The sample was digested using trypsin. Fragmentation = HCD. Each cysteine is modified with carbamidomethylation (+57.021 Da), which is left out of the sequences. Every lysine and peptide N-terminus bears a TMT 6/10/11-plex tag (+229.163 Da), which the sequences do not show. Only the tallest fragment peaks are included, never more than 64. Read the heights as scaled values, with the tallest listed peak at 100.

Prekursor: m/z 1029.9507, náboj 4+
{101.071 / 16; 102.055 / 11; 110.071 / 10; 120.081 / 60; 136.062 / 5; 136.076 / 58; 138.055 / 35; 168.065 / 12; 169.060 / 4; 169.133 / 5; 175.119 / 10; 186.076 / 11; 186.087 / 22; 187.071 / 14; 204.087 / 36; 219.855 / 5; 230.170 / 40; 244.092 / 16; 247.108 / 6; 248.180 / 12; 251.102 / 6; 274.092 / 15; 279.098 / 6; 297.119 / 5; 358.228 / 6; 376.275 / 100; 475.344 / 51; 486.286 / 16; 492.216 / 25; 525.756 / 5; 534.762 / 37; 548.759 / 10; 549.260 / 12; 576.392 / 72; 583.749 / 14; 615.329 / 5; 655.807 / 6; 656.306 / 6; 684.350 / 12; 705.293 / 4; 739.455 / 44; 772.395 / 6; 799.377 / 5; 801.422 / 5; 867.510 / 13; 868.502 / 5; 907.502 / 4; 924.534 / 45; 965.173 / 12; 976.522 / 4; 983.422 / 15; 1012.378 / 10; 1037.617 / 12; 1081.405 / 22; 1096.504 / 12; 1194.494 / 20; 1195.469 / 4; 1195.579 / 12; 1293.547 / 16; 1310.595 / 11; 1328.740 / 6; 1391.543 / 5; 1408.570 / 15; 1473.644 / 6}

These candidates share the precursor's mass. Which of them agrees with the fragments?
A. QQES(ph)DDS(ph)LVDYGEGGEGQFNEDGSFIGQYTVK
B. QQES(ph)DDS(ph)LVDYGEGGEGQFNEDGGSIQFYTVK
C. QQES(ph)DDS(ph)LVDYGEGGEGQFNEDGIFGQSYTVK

Candidate A, QQES(ph)DDS(ph)LVDYGEGGEGQFNEDGSFIGQYTVK. The b and y ion matches total 13 for A, 10 for B and 10 for C.

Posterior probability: 98%
Assigned peaks: {"imm Q": 101.071, "imm E": 102.055, "imm F": 120.081, "imm Y": 136.076, "int(GE-H2O)": 169.060, "int(GQ)": 186.087, "int(GE)": 187.071, "tag ion": 230.170, "int(NE)": 244.092, "int(DY-CO)": 251.102, "int(DY)": 279.098, "b1": 358.228, "y1": 376.275, "y2": 475.344, "b2": 486.286, "y3": 576.392, "b3": 615.329, "b4-H3PO4": 684.350, "y4": 739.455, "b5-H3PO4": 799.377, "y5": 867.510, "y6-NH3": 907.502, "y6": 924.534, "b6": 1012.378, "y7": 1037.617, "b7-H3PO4": 1081.405, "b8-H3PO4": 1194.494, "b9-H3PO4": 1293.547, "y10": 1328.740, "b9": 1391.543, "b10-H3PO4": 1408.570}